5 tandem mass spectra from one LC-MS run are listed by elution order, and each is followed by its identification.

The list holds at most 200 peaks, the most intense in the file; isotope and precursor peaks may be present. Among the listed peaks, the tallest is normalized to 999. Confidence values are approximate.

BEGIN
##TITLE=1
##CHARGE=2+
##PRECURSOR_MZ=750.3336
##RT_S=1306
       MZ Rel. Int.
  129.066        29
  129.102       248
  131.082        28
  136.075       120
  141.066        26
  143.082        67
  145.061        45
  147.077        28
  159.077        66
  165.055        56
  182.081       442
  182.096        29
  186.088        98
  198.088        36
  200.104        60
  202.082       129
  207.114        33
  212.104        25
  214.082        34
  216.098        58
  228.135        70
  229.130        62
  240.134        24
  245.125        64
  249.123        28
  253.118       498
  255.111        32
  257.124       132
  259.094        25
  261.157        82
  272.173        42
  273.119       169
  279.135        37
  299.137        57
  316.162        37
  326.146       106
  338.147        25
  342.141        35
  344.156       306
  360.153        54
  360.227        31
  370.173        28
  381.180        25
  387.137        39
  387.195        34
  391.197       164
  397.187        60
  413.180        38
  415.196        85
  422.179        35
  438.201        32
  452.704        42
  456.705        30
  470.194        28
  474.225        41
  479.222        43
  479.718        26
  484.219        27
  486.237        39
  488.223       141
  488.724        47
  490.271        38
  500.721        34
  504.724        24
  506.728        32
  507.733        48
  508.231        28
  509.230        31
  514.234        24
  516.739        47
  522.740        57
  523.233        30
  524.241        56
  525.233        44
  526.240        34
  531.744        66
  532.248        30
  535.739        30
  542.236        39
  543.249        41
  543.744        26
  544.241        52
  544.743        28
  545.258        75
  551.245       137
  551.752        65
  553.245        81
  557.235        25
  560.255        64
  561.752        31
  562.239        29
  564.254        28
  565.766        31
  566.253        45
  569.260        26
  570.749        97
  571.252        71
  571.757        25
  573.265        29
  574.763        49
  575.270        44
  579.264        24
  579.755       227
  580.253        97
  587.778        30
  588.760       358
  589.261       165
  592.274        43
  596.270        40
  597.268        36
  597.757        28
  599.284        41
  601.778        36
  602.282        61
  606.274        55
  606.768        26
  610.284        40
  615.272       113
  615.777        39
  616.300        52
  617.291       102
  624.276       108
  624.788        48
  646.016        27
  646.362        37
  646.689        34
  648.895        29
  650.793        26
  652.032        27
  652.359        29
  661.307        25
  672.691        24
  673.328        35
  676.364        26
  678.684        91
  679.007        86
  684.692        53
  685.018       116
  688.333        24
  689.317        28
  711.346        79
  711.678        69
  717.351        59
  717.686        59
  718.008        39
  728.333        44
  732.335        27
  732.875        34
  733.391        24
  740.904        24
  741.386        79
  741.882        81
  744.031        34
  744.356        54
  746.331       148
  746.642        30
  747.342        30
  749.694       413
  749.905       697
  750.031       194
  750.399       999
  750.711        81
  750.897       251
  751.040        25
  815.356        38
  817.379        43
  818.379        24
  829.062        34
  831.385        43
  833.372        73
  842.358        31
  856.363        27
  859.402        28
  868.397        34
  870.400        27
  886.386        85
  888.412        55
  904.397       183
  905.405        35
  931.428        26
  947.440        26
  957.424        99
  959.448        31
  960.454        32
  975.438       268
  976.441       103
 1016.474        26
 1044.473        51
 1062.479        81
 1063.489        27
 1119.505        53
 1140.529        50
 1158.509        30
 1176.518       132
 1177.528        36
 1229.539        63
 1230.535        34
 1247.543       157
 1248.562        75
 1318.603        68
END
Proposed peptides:
1. GSSQKEESAASGGAAY | 99%
Mass error: -0.6 ppm
Bond coverage: 12 of 15
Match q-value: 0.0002
From protein: Thyroid hormone receptor-associated protein 3 (THRAP3, Q9Y2W1)
What each peak is:
129.066	internal GA
131.082	internal SA-CO
136.075	imm. Y
141.066	internal SA-H2O
143.082	internal AA
145.061	b2+
159.077	internal SA
182.081	y1+
186.088	internal GGA
198.088	internal SQ-H2O
200.104	internal GAA
202.082	internal SGG
214.082	b3-H2O+
216.098	internal SQ
253.118	y2+
257.124	internal GGAA
259.094	internal EE
273.119	internal ASGG
342.141	b4-H2O+
360.153	b4+
381.180	y4+
438.201	y5+
452.704	b9++
474.225	internal KEES
479.222	b10-H2O++
488.223	b10++
488.724	b10++ 13C
522.740	b11-H2O++
523.233	b11-NH3++
525.233	y6+
531.744	b11++
532.248	b11++ 13C
551.245	b12-H2O++
551.752	b12-H2O++ 13C
560.255	b12++
561.752	y12-H2O++
579.755	b13-H2O++
580.253	b13-H2O++ 13C
588.760	b13++
589.261	b13++ 13C
596.270	y7+
599.284	b6-H2O+
615.272	b14-H2O++
615.777	b14-H2O++ 13C
617.291	b6+
624.276	b14++
650.793	b15-H2O++
728.333	b7-H2O+
746.331	b7+
815.356	b8-H2O+
833.372	b8+
886.386	b9-H2O+
904.397	b9+
905.405	b9+ 13C
947.440	a10+
957.424	b10-H2O+
975.438	b10+
976.441	b10+ 13C
1044.473	b11-H2O+
1062.479	b11+
1063.489	b11+ 13C
1119.505	b12+
1140.529	y12+
1158.509	b13-H2O+
1176.518	b13+
1177.528	b13+ 13C
1229.539	b14-H2O+
1230.535	b14-H2O+ 13C
1247.543	b14+
1318.603	b15+

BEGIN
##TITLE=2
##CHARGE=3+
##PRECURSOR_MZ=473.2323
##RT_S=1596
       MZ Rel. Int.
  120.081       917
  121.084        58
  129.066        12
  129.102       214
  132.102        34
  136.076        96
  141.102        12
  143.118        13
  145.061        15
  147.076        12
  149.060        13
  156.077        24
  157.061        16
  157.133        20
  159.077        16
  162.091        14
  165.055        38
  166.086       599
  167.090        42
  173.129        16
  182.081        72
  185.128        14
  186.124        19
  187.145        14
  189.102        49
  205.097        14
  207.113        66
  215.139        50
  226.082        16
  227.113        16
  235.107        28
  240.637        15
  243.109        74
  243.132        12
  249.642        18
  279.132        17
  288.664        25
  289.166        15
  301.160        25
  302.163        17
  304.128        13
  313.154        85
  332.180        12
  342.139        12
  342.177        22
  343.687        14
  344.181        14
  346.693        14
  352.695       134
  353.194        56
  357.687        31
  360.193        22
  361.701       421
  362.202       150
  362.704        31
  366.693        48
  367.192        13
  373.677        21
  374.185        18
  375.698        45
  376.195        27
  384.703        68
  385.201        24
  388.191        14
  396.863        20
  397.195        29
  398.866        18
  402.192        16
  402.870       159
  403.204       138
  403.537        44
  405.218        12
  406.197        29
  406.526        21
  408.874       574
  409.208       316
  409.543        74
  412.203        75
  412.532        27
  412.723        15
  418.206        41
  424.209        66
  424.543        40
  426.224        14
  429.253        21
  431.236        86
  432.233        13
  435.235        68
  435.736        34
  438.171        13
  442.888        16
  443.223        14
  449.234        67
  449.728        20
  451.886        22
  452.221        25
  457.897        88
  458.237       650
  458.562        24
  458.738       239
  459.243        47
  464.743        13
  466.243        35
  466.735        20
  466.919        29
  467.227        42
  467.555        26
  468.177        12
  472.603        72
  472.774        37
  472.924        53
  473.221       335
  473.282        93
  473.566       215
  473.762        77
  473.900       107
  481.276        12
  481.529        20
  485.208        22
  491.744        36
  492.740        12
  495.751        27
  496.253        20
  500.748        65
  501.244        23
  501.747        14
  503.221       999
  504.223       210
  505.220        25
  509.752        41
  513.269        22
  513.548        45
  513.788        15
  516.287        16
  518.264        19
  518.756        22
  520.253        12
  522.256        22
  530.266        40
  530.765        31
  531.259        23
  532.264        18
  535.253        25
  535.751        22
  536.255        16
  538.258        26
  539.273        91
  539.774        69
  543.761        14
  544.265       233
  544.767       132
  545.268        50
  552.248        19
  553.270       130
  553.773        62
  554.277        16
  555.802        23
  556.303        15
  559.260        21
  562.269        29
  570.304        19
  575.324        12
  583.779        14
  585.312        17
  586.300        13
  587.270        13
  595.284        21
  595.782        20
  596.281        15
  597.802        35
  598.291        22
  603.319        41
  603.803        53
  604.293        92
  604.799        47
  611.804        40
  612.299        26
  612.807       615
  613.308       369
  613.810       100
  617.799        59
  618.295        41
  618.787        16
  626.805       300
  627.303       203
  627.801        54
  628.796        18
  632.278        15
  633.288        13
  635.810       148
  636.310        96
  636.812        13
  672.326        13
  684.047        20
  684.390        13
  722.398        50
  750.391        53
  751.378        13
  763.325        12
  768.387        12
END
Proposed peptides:
1. GSRSDSRGKSSFF | 99%
Mass error: +0.3 ppm
Bond coverage: 10 of 12
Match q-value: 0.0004
From protein: ATP-dependent RNA helicase DDX3X (DDX3X, O00571)
What each peak is:
120.081	imm. F
121.084	imm. F 13C
145.061	b2+
166.086	y1+
167.090	y1+ 13C
186.124	internal GK
207.113	internal SF-CO
235.107	internal SF
243.109	b5-H2O++
301.160	b3+
313.154	y2+
373.677	b7++
388.191	b4+
402.192	b8++
429.253	internal SRGK
449.234	y8-H2O++
449.728	y8-NH3++
458.237	y8++
458.738	y8++ 13C
459.243	y8++ 13C2
466.243	b9++
467.227	precursor-H2O+++
467.555	precursor-NH3+++
485.208	b5-H2O+
500.748	b10-H2O++
503.221	b5+
504.223	b5+ 13C
509.752	b10++
544.265	b11-H2O++
544.767	b11-H2O++ 13C
545.268	b11-H2O++ 13C2
553.270	b11++
553.773	b11++ 13C
554.277	b11++ 13C2
598.291	y5-NH3+
617.799	b12-H2O++
618.295	b12-H2O++ 13C
626.805	b12++
627.303	b12++ 13C
627.801	b12++ 13C2

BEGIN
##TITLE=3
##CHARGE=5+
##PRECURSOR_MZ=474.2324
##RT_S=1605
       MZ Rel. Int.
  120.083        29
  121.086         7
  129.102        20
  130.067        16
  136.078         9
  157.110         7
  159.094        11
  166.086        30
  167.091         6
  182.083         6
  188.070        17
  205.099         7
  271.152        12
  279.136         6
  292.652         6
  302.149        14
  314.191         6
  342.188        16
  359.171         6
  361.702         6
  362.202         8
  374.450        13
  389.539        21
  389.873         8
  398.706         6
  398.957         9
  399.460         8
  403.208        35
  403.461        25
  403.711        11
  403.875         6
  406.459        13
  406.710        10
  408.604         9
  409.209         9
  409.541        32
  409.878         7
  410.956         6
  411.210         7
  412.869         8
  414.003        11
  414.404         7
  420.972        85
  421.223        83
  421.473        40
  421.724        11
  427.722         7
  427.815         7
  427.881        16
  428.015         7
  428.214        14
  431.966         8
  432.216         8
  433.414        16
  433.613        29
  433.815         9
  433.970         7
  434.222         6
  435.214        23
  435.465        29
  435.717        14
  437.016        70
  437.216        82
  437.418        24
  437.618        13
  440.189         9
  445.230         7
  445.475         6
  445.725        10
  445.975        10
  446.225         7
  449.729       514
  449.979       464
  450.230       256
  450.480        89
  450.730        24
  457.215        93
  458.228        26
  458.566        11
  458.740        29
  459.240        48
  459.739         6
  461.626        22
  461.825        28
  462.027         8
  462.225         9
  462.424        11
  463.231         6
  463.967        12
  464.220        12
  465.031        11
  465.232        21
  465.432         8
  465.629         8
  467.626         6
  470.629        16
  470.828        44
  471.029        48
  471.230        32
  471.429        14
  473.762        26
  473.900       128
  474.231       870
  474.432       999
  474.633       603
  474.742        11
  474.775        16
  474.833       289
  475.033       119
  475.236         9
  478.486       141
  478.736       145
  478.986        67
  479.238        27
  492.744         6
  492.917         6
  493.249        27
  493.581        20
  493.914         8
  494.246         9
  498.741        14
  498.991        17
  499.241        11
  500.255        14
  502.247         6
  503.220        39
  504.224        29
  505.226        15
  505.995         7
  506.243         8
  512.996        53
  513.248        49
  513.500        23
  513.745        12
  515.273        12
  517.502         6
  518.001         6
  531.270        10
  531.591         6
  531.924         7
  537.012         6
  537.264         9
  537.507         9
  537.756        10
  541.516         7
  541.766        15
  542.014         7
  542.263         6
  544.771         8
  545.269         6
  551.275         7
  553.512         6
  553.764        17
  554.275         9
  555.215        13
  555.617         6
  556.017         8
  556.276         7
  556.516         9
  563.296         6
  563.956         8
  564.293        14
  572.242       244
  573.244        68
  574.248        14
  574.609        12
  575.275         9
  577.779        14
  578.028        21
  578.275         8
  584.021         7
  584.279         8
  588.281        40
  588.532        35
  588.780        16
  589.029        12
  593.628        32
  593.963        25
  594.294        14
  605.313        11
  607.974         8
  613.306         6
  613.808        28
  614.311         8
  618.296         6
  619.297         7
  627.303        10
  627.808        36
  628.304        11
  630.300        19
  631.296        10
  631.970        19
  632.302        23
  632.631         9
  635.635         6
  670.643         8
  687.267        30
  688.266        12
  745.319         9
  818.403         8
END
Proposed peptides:
1. RNADDDRIPRRGAEDDRGPW | 99%
Mass error: +1.4 ppm
Bond coverage: 13 of 19
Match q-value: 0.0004
From protein: Eukaryotic translation initiation factor 3 subunit A (EIF3A, Q14152)
What each peak is:
136.078	b2++
159.094	imm. W
205.099	y1+
271.152	b2+
302.149	y2+
314.191	a3+
342.188	b3+
359.171	y3+
403.875	b10+++
440.189	b4-NH3+
457.215	b4+
470.629	precursor-H2O^5
470.828	precursor-NH3^5
471.029	precursor-NH3^5 13C
471.230	y12+++
474.231	precursor^5
474.432	precursor^5 13C
474.633	precursor^5 13C2
474.833	precursor^5 13C3
478.736	b8++
479.238	b8++ 13C
515.273	y4+
555.215	b5-NH3+
572.242	b5+
573.244	b5+ 13C
574.248	b5+ 13C2
605.313	b10++
618.296	b16+++
630.300	y5+
687.267	b6+
688.266	b6+ 13C
745.319	y6+

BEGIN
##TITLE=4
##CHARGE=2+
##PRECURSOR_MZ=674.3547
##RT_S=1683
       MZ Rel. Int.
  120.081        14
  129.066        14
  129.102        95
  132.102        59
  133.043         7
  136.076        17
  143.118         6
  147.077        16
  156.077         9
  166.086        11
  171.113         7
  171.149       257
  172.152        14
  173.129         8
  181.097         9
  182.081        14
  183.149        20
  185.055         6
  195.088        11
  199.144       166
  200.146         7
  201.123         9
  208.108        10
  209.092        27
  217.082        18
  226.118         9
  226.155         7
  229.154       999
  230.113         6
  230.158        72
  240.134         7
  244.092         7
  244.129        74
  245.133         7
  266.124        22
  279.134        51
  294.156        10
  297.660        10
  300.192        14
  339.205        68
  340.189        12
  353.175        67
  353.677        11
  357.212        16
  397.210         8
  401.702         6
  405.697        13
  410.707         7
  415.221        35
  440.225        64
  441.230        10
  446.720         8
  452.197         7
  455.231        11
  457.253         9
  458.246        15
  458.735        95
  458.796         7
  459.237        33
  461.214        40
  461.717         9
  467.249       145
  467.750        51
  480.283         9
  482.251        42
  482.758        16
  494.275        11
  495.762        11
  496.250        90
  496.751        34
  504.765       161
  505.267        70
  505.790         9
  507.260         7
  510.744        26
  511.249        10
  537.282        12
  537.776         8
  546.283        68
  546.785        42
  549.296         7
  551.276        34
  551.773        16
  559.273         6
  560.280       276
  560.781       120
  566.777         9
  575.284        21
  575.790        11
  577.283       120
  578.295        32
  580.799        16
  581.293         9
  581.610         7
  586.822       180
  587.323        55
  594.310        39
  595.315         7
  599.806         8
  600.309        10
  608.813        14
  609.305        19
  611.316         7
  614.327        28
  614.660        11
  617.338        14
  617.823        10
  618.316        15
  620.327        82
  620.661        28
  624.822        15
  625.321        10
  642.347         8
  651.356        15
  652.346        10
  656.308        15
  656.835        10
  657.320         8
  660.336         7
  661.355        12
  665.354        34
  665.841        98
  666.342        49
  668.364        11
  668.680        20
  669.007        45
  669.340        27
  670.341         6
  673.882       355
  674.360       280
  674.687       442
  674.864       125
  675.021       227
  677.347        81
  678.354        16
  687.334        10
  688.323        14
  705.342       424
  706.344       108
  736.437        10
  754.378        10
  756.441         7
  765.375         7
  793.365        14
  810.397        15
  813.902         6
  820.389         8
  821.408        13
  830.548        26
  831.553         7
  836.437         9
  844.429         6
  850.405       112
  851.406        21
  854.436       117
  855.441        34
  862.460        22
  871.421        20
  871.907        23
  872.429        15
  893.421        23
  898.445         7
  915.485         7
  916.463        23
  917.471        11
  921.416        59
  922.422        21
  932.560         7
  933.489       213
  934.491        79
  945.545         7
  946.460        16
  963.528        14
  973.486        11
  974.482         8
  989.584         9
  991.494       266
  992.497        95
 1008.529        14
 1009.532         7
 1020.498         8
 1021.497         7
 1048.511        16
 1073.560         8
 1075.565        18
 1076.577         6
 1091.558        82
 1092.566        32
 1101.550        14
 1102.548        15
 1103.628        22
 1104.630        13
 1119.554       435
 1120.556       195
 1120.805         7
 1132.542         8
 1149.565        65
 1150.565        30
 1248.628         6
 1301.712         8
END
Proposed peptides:
1. VVTDPRADHQPL | 99%
Mass error: +0.4 ppm
Bond coverage: 10 of 11
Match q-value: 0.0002
What each peak is:
132.102	y1+
171.149	a2+
172.152	a2+ 13C
173.129	internal VT-CO
199.144	b2+
200.146	b2+ 13C
201.123	internal VT
217.082	internal TD
226.118	internal QP
229.154	y2+
230.158	y2+ 13C
266.124	internal HQ
300.192	b3+
339.205	y3-H2O+
340.189	y3-NH3+
357.212	y3+
397.210	b4-H2O+
415.221	b4+
440.225	internal DPRA
441.230	internal DPRA 13C
458.246	y8-H2O++
458.735	y8-NH3++
459.237	y8-NH3++ 13C
467.249	y8++
467.750	y8++ 13C
494.275	y4+
496.250	b9++
496.751	b9++ 13C
551.276	b10-H2O++
551.773	b10-H2O++ 13C
560.280	b10++
560.781	b10++ 13C
566.777	y10-NH3++
575.284	y10++
575.790	y10++ 13C
577.283	internal PRADH
599.806	b11-H2O++
600.309	b11-H2O++ 13C
608.813	b11++
609.305	y5+
624.822	y11++
625.321	y11++ 13C
665.354	precursor-H2O++
665.841	precursor-NH3++
666.342	precursor-NH3++ 13C
705.342	internal PRADHQ
706.344	internal PRADHQ 13C
836.437	y7+
854.436	b8+
855.441	b8+ 13C
915.485	y8-H2O+
916.463	y8-NH3+
917.471	y8-NH3+ 13C
933.489	y8+
934.491	y8+ 13C
973.486	b9-H2O+
974.482	b9-H2O+ 13C
991.494	b9+
992.497	b9+ 13C
1048.511	y9+
1091.558	a10+
1092.566	a10+ 13C
1101.550	b10-H2O+
1102.548	b10-H2O+ 13C
1119.554	b10+
1120.556	b10+ 13C
1132.542	y10-NH3+
1149.565	y10+
1150.565	y10+ 13C
1248.628	y11+

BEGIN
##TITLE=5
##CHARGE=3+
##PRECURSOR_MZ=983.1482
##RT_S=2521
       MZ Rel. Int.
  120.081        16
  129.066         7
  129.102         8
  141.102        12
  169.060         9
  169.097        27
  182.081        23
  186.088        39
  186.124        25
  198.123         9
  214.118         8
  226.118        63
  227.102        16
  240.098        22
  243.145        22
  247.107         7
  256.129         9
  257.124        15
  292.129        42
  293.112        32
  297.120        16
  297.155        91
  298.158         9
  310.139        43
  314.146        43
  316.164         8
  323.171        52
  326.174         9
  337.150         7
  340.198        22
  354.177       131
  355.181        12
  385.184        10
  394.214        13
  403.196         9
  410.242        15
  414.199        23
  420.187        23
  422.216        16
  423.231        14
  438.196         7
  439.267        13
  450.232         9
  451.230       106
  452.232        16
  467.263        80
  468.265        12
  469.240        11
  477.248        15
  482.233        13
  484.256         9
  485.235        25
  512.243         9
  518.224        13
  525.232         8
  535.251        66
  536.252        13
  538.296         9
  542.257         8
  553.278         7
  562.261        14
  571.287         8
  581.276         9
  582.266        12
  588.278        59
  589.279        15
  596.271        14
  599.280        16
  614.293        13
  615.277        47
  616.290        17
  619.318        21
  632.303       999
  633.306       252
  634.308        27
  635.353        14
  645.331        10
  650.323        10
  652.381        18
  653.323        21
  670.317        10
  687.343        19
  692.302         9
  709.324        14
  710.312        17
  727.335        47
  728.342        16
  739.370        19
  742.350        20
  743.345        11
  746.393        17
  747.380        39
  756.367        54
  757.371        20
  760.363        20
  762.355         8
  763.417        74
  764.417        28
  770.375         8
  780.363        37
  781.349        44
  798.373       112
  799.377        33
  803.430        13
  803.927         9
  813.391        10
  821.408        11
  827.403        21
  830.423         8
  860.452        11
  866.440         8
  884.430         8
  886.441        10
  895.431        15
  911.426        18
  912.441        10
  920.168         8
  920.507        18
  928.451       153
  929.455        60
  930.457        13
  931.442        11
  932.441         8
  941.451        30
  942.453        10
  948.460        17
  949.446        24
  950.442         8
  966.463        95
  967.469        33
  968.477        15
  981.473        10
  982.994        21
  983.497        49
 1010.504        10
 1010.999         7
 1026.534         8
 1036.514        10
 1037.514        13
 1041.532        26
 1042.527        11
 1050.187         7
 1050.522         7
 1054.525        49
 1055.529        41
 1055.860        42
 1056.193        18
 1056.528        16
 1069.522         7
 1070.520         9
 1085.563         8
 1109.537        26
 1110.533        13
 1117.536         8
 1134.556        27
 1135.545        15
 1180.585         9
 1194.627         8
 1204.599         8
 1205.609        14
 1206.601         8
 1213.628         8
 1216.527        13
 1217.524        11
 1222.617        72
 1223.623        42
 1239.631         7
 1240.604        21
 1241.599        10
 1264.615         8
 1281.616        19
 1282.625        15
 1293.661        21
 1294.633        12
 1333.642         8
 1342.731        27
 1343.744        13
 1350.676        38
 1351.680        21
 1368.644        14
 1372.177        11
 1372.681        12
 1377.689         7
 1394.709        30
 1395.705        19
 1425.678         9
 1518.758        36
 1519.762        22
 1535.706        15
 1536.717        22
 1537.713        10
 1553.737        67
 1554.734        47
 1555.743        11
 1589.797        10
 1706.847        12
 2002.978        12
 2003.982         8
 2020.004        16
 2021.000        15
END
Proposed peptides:
1. GQQPTSQAPAPAFSGQPQQLPAQPPQQY | 99%
Mass error: -1.1 ppm
Bond coverage: 21 of 27
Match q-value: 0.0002
From protein: Protein TFG (TFG, Q92734)
What each peak is:
120.081	imm. F
141.102	internal AP-CO
169.060	b2-NH3+
169.097	internal AP
182.081	y1+
186.088	b2+
198.123	internal QP-CO
226.118	internal QP
257.124	internal QQ
292.129	y2-H2O+
293.112	y2-NH3+
297.120	b3-NH3+
297.155	internal QAP
298.158	internal QAP 13C
310.139	y2+
314.146	b3+
316.164	internal PAF
323.171	internal QPP
354.177	internal QQP
355.181	internal QQP 13C
403.196	internal PAFS
410.242	internal QLPA
414.199	internal QPTS
420.187	y3-H2O+
438.196	y3+
451.230	internal QPPQ
452.232	internal QPPQ 13C
467.263	internal PQQL
468.265	internal PQQL 13C
482.233	internal QPQQ
484.256	internal PAPAF
485.235	internal PTSQA
512.243	b5+
518.224	y4-NH3+
535.251	y4+
536.252	y4+ 13C
571.287	a6+
581.276	b6-H2O+
588.278	internal PAFSGQ
589.279	internal PAFSGQ 13C
599.280	b6+
615.277	y5-NH3+
619.318	internal PAQPPQ
632.303	y5+
633.306	y5+ 13C
634.308	y5+ 13C2
635.353	internal PQQLPA
709.324	b7-H2O+
710.312	b7-NH3+
727.335	b7+
728.342	b7+ 13C
760.363	y6+
770.375	a8+
780.363	b8-H2O+
781.349	b8-NH3+
798.373	b8+
799.377	b8+ 13C
895.431	b9+
911.426	y8-NH3+
928.451	y8+
929.455	y8+ 13C
930.457	y8+ 13C2
948.460	b10-H2O+
949.446	b10-NH3+
950.442	b10-NH3+ 13C
966.463	b10+
967.469	b10+ 13C
968.477	b10+ 13C2
1041.532	y9+
1042.527	y9+ 13C
1117.536	b12-NH3+
1134.556	b12+
1281.616	b13+
1282.625	b13+ 13C
1368.644	b14+
1377.689	y12-NH3+
1394.709	y12+
1395.705	y12+ 13C
1425.678	b15+
1535.706	b16-H2O+
1536.717	b16-NH3+
1537.713	b16-NH3+ 13C
1553.737	b16+
1554.734	b16+ 13C
1555.743	b16+ 13C2
2002.978	b20-NH3+
2003.982	b20-NH3+ 13C
2020.004	b20+
2021.000	b20+ 13C

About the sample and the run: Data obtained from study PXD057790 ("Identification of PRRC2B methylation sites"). The sample was obtained from Homo sapiens. Conditions of this sample: strain: HEK 293T; extract: chymotrypsin digest. The digest was prepared with chymotrypsin. Instrument: Q Exactive, HCD.